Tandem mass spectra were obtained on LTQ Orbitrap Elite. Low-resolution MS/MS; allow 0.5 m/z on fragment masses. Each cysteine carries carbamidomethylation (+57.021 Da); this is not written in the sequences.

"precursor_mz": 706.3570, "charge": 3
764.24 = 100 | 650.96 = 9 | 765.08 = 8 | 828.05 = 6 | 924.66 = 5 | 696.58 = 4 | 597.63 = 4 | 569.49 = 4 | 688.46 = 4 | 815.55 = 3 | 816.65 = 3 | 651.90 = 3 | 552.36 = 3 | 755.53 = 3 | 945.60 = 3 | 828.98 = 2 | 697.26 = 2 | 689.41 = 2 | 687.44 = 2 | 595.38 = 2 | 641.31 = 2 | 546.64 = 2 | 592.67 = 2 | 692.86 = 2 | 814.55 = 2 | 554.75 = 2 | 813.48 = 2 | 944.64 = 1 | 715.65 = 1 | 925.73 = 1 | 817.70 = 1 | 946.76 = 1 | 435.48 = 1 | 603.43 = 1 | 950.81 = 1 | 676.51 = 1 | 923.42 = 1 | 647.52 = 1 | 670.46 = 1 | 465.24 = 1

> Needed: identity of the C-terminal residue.
Arginine [R].

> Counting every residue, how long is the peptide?
Length: 19 residues.

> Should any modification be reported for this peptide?
Yes. Reportable: ammonia loss on the N-terminus.

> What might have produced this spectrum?
(-17.03)-QGFFKPEYGRPSVSAPNPR
Assignment confidence: high, 99%
Alternative assignments: nothing close

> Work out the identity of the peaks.
* 764.24 = y14++
* 650.96 = y12++
* 828.05 = y15++
* 924.66 = y9+
* 597.63 = b10++
* 569.49 = y11++
* 688.46 = b6+
* 925.73 = y9+ isotope

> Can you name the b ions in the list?
b6 and b10.